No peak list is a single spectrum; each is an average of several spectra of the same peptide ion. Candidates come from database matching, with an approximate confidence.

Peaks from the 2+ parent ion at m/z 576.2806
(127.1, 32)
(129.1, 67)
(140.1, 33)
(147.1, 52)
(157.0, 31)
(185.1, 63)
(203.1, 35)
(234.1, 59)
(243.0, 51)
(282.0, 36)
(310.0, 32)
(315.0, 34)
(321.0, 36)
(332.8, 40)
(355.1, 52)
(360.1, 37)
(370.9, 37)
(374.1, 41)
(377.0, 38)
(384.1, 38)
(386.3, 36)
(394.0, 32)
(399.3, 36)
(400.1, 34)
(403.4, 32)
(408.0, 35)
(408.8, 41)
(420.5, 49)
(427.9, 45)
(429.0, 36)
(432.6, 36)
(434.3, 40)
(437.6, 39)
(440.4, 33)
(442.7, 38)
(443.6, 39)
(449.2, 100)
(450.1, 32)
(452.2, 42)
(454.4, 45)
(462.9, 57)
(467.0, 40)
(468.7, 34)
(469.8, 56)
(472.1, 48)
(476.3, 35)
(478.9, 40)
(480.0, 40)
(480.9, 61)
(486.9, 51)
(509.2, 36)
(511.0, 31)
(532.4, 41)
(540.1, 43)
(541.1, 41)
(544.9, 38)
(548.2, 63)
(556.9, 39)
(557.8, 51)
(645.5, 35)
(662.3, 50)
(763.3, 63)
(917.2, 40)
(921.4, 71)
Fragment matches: 147.1 y1, 203.1 a2, 234.1 y2, 321.0 y3, 449.2 y5, 450.1 y5 13C, 472.1 b5-H2O, 548.2 y6, 662.3 y7, 763.3 y8, 921.4 y10
Assignment: ETSATNVGASSK
Posterior probability: 0.99
Formula: C45H78N14O21; Calculated monoisotopic mass: 1150.5466 Da; Intensity explained: 22%; Cleavages seen: 8 of 11

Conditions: The sample analysed here came from Zea mays. Fragmented using HCD. Fragment tolerance: 0.5 m/z.